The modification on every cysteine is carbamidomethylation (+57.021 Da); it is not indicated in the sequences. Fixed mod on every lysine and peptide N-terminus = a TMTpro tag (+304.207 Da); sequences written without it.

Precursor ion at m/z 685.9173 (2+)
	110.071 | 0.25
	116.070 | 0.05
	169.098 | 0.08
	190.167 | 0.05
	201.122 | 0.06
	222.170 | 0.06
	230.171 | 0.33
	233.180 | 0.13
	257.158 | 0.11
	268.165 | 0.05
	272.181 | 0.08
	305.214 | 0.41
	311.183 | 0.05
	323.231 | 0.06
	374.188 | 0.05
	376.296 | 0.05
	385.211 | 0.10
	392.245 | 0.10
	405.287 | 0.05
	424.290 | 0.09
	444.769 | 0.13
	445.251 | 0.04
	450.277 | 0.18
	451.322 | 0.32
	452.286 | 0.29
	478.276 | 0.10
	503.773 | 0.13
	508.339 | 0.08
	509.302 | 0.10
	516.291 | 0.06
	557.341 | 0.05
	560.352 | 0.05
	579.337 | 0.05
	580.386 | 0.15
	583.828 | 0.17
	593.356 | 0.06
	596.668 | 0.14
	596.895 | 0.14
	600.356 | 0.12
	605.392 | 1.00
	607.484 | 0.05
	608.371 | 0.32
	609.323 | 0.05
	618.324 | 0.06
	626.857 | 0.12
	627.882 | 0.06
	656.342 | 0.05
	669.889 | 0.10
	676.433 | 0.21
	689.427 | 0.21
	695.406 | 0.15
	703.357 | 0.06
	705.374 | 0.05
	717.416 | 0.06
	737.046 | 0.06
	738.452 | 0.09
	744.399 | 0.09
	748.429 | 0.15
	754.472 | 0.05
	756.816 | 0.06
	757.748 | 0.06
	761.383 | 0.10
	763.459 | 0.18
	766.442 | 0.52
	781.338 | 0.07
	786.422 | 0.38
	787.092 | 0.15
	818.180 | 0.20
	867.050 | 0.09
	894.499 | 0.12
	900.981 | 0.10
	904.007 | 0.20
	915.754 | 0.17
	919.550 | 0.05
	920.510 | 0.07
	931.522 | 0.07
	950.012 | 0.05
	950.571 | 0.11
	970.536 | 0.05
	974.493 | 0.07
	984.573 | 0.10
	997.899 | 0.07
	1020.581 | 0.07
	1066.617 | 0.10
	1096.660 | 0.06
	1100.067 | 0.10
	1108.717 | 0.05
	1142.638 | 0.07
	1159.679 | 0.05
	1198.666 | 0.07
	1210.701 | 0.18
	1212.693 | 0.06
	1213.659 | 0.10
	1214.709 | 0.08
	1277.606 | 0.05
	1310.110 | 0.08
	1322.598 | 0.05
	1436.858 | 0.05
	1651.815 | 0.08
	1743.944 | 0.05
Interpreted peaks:
intact tag	305.214
a1	424.290
y1	451.322
b1	452.286
y2	508.339
b2	509.302
a3	580.386
y3	605.392
b3	608.371
y4	676.433
b4	695.406
b5-H2O	748.429
y5	763.459
b5	766.442
y7	919.550
b7	920.510
Ranking:
1. FGVSAPGK, probability 99%
Modified residues: only the fixed ones; Error: -1.0 ppm; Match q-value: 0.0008; Cleavage: one end was not made by the enzyme

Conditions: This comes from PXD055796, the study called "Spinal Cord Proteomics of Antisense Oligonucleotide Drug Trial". Biological source: Homo sapiens. Digestion enzyme: trypsin. The fragmentation method was HCD, and the measurements were made on Orbitrap Astral.